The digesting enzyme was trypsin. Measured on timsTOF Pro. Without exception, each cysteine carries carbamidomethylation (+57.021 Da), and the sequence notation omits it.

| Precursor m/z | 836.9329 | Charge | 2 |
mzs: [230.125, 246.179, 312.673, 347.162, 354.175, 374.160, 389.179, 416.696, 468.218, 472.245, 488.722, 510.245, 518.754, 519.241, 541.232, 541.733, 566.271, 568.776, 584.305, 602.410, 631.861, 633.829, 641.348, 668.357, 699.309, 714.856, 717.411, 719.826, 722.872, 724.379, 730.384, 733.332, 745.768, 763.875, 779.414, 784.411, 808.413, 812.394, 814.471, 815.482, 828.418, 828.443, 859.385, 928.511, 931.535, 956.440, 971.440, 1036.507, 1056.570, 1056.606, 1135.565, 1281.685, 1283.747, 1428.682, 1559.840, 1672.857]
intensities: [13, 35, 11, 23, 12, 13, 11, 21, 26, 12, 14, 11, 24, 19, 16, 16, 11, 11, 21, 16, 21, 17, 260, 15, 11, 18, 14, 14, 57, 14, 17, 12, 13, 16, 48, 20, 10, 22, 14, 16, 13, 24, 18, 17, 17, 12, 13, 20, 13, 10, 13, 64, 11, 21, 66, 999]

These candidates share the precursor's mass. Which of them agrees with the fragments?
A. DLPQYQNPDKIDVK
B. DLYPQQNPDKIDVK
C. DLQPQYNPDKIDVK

Answer: B
The counts of b and y ions that match are 10 for A, 12 for B and 9 for C.

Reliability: secure
Interpreted peaks: 1672.857 [precursor] | 641.348 [y(11)^2+] | 1281.685 [y(11)] | 722.872 [y(12)^2+] | 779.414 [y(13)^2+] | 246.179 [y(2)] | 468.218 [int(PQQN)] | 584.305 [y(10)-NH3^2+] | 859.385 [b(7)] | 928.511 [y(8)] | 763.875 [b(13)^2+] | 668.357 [int(PDKIDV)] | 717.411 [y(6)] | 814.471 [y(7)] | 828.418 [precursor-NH3^2+] | 1056.570 [y(9)] | 354.175 [int(PQQ)] | 956.440 [b(8)] | 389.179 [int(YPQ)]